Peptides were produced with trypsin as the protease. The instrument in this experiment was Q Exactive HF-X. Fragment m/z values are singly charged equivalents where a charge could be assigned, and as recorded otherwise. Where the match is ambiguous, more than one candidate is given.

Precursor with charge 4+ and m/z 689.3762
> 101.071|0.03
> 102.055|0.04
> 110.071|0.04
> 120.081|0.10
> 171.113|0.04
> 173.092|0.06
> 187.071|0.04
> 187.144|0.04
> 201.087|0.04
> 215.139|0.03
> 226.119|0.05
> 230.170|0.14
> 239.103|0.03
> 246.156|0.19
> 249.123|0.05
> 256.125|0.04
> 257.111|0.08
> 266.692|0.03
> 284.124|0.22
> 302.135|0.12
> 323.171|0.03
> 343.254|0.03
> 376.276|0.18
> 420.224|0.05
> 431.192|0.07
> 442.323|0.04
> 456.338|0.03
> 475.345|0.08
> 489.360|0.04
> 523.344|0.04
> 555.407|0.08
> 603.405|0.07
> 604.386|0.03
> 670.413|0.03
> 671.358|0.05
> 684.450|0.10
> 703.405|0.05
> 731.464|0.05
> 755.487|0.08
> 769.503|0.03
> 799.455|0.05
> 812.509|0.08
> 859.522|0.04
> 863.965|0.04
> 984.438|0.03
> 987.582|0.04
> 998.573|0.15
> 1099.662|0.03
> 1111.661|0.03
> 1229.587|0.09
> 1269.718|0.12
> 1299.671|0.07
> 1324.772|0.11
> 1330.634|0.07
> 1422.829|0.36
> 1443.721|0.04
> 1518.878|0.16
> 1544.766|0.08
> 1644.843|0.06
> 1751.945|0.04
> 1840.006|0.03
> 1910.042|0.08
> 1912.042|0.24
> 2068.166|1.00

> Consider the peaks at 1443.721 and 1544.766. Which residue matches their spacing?
The gap is 101.045, which matches threonine (T), residue mass 101.048.

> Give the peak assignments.
y2 246.156, y6 671.358, y12 1229.587, y13 1330.634, y14 1443.721, y15 1544.766, b2 442.323, b3 555.407, b4 684.450, b5 755.487, b6 812.509, b8 998.573, b9 1111.661, imm. E 102.055, tag ion 230.170

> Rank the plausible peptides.
[TMT6plex]-VLLEAGEGLVTITPTTGSDGRPDAR
Conf.: confident, 99%

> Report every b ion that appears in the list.
b2, b3, b4, b5, b6, b8 and b9.